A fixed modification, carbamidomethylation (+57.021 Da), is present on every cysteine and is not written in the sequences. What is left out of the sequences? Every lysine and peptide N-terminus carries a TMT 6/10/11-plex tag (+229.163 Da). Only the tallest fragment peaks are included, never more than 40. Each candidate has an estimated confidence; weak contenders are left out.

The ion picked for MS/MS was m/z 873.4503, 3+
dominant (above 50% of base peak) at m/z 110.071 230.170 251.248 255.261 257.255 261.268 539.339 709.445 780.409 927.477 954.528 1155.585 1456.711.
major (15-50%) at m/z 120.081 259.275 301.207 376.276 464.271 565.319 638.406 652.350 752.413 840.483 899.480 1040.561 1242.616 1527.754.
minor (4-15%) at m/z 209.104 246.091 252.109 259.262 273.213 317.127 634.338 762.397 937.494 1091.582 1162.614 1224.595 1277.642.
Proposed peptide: AYTSQFLDSVDAHNMAVYK (prob. 99%)
Explained intensity: 75%
Bond coverage: 18 of 18
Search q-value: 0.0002
Taxon: Mytilus galloprovincialis
Neutral mass: 2617.329 Da
Order not fixed by the main ion series: none
Assignments: immonium H 110.07, immonium F 120.08, AH internal 209.10, intact tag 230.17, NM internal 246.09, HN internal 252.11, a1 273.21, b1 301.21, NMA internal 317.13, y1 376.28, b2 464.27, y2 539.34, b3 565.32, b4-H2O 634.34, y3 638.41, b4 652.35, y4 709.45, a5 752.41, b5-H2O 762.40, b5 780.41, y5 840.48, a6 899.48, b6 927.48, y6-NH3 937.49, y6 954.53, b7 1040.56, y7 1091.58, b8 1155.59, y8 1162.61, b9 1242.62, y9 1277.64, b11 1456.71, b12 1527.75

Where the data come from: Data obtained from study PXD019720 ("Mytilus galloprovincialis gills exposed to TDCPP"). Species of origin: Mytilus galloprovincialis. Sample conditions: run type: fraction series; material: gills; mixed conditions: control, solvent control (acetone) and TDCPP 10 µg/L at 7 and 28 days; extract: high pH reversed-phase peptide fraction; fraction: fraction 7. Digestion protease: trypsin. Instrument = LTQ Orbitrap Elite.